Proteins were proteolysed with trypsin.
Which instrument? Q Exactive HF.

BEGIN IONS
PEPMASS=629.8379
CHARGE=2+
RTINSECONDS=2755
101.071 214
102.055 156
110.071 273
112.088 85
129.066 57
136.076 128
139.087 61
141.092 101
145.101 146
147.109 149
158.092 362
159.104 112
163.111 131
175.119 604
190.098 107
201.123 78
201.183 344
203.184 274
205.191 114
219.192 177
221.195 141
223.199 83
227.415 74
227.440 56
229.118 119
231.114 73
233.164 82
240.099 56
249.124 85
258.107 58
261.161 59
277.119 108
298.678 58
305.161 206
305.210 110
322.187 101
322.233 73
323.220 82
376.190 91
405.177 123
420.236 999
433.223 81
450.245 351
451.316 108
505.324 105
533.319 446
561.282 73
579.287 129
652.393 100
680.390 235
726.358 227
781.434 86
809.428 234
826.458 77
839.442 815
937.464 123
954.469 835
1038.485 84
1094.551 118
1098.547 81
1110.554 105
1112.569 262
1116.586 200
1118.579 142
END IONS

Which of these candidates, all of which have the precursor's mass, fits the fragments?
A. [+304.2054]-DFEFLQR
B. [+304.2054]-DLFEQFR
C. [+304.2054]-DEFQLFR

Which one? B, [+304.2054]-DLFEQFR.

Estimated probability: 0.99
Explained peaks:
y1: 175.119
y2: 322.187
y3: 450.245
y4: 579.287
y5: 726.358
y6: 839.442
b1: 420.236
b2: 533.319
b3: 680.390
b4: 809.428
y1-NH3: 158.092
y2-NH3: 305.161
y3-NH3: 433.223
y4-H2O: 561.282
a2: 505.324
a3: 652.393
a4: 781.434
internal LF-CO: 233.164
internal EQ-H2O: 240.099
internal FE-CO: 249.124
internal EQ: 258.107
internal LF: 261.161
internal FE: 277.119
internal FEQ: 405.177
imm(Q): 101.071
imm(E): 102.055
imm(R-NH3): 112.088
whole tag: 305.210